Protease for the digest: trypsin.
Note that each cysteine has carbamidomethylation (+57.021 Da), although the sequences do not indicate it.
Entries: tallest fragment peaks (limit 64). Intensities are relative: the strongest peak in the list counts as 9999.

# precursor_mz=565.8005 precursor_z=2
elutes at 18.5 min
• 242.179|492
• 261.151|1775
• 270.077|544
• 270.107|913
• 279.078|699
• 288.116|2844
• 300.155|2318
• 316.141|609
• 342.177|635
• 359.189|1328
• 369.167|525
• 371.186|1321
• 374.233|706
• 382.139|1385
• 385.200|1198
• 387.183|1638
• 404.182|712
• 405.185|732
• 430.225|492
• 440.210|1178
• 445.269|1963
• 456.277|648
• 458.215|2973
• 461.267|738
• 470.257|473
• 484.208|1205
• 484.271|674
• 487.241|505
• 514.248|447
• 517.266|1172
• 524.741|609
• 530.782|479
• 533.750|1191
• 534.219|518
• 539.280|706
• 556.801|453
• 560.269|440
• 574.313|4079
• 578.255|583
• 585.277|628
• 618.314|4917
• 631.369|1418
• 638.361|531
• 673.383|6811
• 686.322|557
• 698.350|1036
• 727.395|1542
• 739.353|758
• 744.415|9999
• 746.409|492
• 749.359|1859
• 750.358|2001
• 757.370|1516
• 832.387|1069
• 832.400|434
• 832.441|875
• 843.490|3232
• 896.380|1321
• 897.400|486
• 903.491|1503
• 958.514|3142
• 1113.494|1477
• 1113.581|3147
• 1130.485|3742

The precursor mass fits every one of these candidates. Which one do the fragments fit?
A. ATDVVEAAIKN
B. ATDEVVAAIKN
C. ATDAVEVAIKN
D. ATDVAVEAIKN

Best fit: D

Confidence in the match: 99%
Fragment annotation: y2 = 261.151 | b3-H2O = 270.107 | b3 = 288.116 | internal-AVE = 300.155 | a4 = 359.189 | b4-H2O = 369.167 | internal-AVEA = 371.186 | y3 = 374.233 | b4 = 387.183 | a5 = 430.225 | b5-H2O = 440.210 | y4 = 445.269 | b5 = 458.215 | b6-H2O = 539.280 | parent-H2O²⁺ = 556.801 | y5 = 574.313 | y6 = 673.383 | b7 = 686.322 | y7-NH3 = 727.395 | b8-H2O = 739.353 | y7 = 744.415 | b8 = 757.370 | y8 = 843.490 | y9 = 958.514